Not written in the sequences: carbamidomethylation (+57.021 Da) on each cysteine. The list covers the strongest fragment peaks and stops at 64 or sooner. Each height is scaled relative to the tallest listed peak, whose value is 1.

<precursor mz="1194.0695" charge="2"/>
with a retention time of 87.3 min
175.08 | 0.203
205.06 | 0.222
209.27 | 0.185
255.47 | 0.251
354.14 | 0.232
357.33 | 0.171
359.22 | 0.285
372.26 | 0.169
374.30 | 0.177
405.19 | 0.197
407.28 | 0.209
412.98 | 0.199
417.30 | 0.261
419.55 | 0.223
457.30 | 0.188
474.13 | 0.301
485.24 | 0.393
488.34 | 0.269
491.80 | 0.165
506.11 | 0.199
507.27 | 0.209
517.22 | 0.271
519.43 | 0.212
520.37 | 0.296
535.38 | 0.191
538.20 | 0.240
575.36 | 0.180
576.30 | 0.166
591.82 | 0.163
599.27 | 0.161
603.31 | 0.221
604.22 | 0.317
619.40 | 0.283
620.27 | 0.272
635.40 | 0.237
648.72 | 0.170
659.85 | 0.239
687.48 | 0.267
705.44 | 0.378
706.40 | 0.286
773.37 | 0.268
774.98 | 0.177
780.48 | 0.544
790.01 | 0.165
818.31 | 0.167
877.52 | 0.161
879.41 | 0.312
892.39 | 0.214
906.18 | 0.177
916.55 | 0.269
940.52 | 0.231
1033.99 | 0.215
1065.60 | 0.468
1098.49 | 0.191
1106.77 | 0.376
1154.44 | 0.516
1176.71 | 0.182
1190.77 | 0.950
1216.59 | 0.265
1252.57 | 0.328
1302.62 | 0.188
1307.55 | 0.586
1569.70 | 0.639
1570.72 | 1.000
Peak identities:
ion	m/z
y1	175.08
b4	357.33
a5	457.30
b5	485.24
y4	604.22
b7-H2O	687.48
b7	705.44
b8	818.31
b12-H2O	1154.44
y13	1569.70
Proposed sequence: ITAAQYGIPADAIYGYDQWDR, probability 90%
Mods: none
Molecular formula: C109H155N27O34
Monoisotopic mass: 2386.1230 Da
Error: +0.6 ppm
Share of listed intensity explained: 18%
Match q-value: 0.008
Precursor neutral mass: 2386.124 Da

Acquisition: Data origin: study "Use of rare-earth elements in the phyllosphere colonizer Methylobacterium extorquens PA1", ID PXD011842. Sample from Methylorubrum extorquens PA1. Experimental condition: strain: PA1; material: bacterial cells; setting: in planta (Arabidopsis thaliana phyllosphere). The protease here was trypsin. Fragment spectra were generated by HCD and measured on Orbitrap Fusion. Fragment tolerance: 0.5 m/z.